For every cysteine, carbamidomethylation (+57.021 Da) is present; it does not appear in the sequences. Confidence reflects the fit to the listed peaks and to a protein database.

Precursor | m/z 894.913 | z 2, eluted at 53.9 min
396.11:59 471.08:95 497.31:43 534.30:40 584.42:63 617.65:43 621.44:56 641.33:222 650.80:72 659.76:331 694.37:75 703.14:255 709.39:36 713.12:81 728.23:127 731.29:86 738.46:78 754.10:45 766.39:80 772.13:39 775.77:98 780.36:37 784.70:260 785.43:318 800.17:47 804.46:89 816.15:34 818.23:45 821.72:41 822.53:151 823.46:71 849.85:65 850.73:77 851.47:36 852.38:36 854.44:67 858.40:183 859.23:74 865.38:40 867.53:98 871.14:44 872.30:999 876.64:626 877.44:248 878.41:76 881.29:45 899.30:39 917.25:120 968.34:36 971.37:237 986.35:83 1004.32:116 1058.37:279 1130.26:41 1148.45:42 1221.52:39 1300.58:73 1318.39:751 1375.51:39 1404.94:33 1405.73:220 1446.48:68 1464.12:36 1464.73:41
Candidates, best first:
1. GYYSPYSVSGSGSTAGSR[+6.0201] - 99%
Elemental formula: C70[13C]6H111N21O29
Monoisotopic mass: 1787.8058 Da
Explained intensity: 64%
Backbone bonds with an ion: 12 of 17
Organism: Mus musculus
Measured neutral mass: 1787.811 Da
Peak annotations:
396.11 59 y4
471.08 95 b4
497.31 43 y5
534.30 40 ?
584.42 63 ?
617.65 43 ?
621.44 56 ?
641.33 222 y7
650.80 72 ?
659.76 331 y14 2+
694.37 75 ?
703.14 255 a6 or y15 2+
709.39 36 ?
713.12 81 b6-H2O
728.23 127 y8
731.29 86 b6
738.46 78 ?
754.10 45 ?
766.39 80 ?
772.13 39 ?
775.77 98 y16-H2O 2+
780.36 37 ?
784.70 260 y16 2+
785.43 318 y9
800.17 47 b7-H2O
804.46 89 ?
816.15 34 ?
818.23 45 b7
821.72 41 ?
822.53 151 ?
823.46 71 ?
849.85 65 ?
850.73 77 ?
851.47 36 ?
852.38 36 ?
854.44 67 y10-H2O
858.40 183 ?
859.23 74 ?
865.38 40 ?
867.53 98 ?
871.14 44 ?
872.30 999 y10
876.64 626 ?
877.44 248 ?
878.41 76 ?
881.29 45 ?
899.30 39 b8-H2O
917.25 120 b8
968.34 36 ?
971.37 237 y11
986.35 83 b9-H2O
1004.32 116 b9
1058.37 279 y12
1130.26 41 ?
1148.45 42 b11
1221.52 39 y13
1300.58 73 y14-H2O
1318.39 751 y14
1375.51 39 b14-H2O
1404.94 33 ?
1405.73 220 y15
1446.48 68 b15-H2O
1464.12 36 ?
1464.73 41 ?

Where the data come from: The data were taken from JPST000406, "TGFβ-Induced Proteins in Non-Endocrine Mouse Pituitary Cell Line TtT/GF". Organism: Mus musculus. Sample details: strain: TtT/GF; material: cultured cells; silac mix: vehicle (light) and SB431542 TGFβ receptor I inhibitor (heavy); fraction: fraction 22. Enzymatic digestion was performed using trypsin. Mass spectrometer used: LTQ Orbitrap. Fragment masses are of low resolution, good to about 0.5 m/z.